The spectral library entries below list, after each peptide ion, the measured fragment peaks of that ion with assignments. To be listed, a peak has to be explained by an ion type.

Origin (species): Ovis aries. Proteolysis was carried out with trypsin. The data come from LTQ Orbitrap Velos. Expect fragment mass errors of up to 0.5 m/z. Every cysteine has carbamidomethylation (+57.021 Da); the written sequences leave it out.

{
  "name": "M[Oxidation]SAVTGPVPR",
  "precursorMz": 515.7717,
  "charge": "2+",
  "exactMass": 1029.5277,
  "mz_values": [175.10,207.09,235.07,272.14,278.20,288.21,306.11,371.34,377.20,387.27,388.39,405.22,406.29,442.27,468.36,469.37,488.29,525.40,526.41,545.32,563.37,626.47,627.46,725.54,726.63,741.48,759.48,760.54,796.61,797.68],
  "intensity_values": [47,32,405,251,38,65,301,19,108,105,17,284,25,30,191,39,134,542,92,48,31,1000,174,417,68,57,104,26,139,47],
  "ann": ["y1","a2","b2","y2","a3","b3-H2O","b3","y3","a4","b4-H2O","b4-H2O 13C","b4","b4 13C","y9²⁺","y4","y4 13C","b5-H2O","y5","y5 13C","b6-H2O","b6","y6","y6 13C","y7","y7 13C","b8-H2O","b8","b8 13C","y8","y8 13C"]
}
ID confidence: secure, 99%

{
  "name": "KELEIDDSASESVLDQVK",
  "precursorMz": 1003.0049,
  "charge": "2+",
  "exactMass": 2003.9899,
  "mz_values": [371.33,374.29,489.38,500.31,585.48,602.45,613.40,701.61,728.47,788.49,789.49,843.55,844.63,899.55,912.68,917.55,1075.78,1088.63,1162.72,1163.81,1217.70,1218.83,1277.84,1278.82,1304.78,1374.79,1392.79,1393.75,1403.88,1505.88,1506.86,1516.92,1517.95,1613.92,1635.04,1748.12,1749.06,1860.05],
  "intensity_values": [180,177,239,179,164,358,512,155,562,565,325,631,192,142,143,152,140,161,850,578,251,139,798,220,219,176,1000,505,331,330,166,177,174,139,164,278,143,156],
  "ann": ["b3","y3","y4","b4","a5 or y5-NH3","y5","b5","y6","b6","y7","y7 13C","b7","b7 13C","y8-H2O","b8-H2O","y8","y10","b10","y11","y11 13C","b11","b11 13C","y12","y12 13C","b12","y13-H2O","y13","y13 13C","b13","y14","y14 13C","b14","b14 13C","b15-H2O","y15","y16","y16 13C","y17-NH3"]
}
ID confidence: secure, 99%

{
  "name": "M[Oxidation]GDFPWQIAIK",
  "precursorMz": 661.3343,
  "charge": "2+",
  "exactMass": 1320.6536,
  "mz_values": [205.01,260.21,302.12,320.11,331.26,439.23,444.37,467.22,546.35,572.45,750.45,758.53,855.63,856.64,878.49,991.55,992.57,1002.69,1003.69,1062.57,1117.68,1118.72,1174.78],
  "intensity_values": [186,73,82,301,128,115,93,224,25,98,33,62,1000,206,48,84,23,338,112,40,42,31,39],
  "ann": ["b2","y2","b3-H2O","b3","y3","a4","y4","b4","b5-H2O","y5","b6","y6","y7","y7 13C","b7","b8","b8 13C","y8","y8 13C","b9","y9","y9 13C","y10"]
}
ID confidence: secure, 99%

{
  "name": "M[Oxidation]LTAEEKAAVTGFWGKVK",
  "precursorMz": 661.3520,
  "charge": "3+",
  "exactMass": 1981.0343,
  "mz_values": [233.11,261.18,362.29,411.27,511.58,600.42,617.44,618.49,683.60,711.25,764.57,775.67,811.16,821.54,822.55,861.74,922.62,923.69,1021.79],
  "intensity_values": [432,500,131,122,125,176,550,256,122,113,292,135,575,733,216,1000,760,448,169],
  "ann": ["a2","b2","b3","y7²⁺","y9²⁺","y5-NH3","y5","y5 13C","b13²⁺","y13²⁺","y6","y14²⁺","y15²⁺","y7","y7 13C","y16²⁺","y8","y8 13C","y9"]
}
ID confidence: secure, 99%

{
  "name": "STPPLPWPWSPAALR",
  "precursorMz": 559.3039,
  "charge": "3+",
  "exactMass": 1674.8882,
  "mz_values": [175.09,189.06,341.22,359.29,412.30,430.39,449.33,496.43,522.75,527.33,593.44,614.49,615.51,744.60,779.48,780.54,800.60,897.50],
  "intensity_values": [91,326,90,112,108,144,507,141,76,1000,68,761,104,572,863,164,256,220],
  "ann": ["y1","b2","y3-H2O","y3","y4-H2O","y4","y8²⁺","b5","b9-H2O²⁺","y5","b6","y6","y6 13C","y13²⁺","b7","b7 13C","y7","y8"]
}
ID confidence: secure, 99%